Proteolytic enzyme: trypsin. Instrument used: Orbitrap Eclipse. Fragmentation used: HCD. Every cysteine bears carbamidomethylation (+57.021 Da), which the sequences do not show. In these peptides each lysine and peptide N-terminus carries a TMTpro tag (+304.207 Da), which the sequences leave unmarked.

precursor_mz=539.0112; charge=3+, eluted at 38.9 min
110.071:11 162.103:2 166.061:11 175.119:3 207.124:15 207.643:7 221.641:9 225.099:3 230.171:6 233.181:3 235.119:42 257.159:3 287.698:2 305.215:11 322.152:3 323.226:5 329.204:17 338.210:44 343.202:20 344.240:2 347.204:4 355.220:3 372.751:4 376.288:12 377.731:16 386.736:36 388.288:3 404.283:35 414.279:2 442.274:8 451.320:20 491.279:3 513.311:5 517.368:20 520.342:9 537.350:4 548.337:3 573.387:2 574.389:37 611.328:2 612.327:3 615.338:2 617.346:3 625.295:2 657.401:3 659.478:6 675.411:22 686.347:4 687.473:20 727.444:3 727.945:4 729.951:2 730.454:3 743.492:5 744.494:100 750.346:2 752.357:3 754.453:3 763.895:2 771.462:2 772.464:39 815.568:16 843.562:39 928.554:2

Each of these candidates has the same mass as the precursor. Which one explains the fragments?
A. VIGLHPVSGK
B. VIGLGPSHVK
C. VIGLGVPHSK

C, which is VIGLGVPHSK. Count of matched b and y ions: 6 for A, 7 for B and 12 for C.

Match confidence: 0.99
Labelled peaks:
451.320  y1
675.411  y3
338.210  y3^2
772.464  y4
386.736  y4^2
928.554  y6
404.283  b1
517.368  b2
574.389  b3
687.473  b4
744.494  b5
843.562  b6
520.342  y2-H2O
657.401  y3-H2O
329.204  y3-H2O^2
754.453  y4-H2O
377.731  y4-H2O^2
376.288  a1
659.478  a4
815.568  a6
207.124  int. PH-CO
225.099  int. HS
235.119  int. PH
322.152  int. PHS
110.071  imm. H
305.215  whole tag